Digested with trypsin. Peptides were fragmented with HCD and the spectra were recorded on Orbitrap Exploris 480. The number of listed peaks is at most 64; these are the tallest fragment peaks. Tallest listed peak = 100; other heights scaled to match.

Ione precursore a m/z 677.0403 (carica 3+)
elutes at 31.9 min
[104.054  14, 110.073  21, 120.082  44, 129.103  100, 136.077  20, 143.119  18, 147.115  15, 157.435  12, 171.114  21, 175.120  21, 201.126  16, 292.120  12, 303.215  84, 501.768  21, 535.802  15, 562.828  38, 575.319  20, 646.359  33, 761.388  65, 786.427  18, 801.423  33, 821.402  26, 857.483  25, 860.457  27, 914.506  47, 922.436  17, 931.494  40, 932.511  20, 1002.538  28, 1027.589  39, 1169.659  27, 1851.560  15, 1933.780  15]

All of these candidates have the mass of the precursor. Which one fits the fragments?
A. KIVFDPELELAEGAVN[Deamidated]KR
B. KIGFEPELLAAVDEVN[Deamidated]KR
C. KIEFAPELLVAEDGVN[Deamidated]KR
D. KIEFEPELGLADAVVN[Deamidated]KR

Candidate B. Compare the matched b and y ions: 2 for A, 13 for B, 2 for C and 2 for D.

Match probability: 0.99
Fragment assignments:
175.120 y1
303.215 y2
646.359 y5
761.388 y6
860.457 y7
931.494 y8
1002.538 y9
501.768 y9^2
575.319 b5
801.423 b7
914.506 b8
1027.589 b9
1169.659 b11
143.119 IG-28 internal
171.114 IG internal
120.082 imm(F)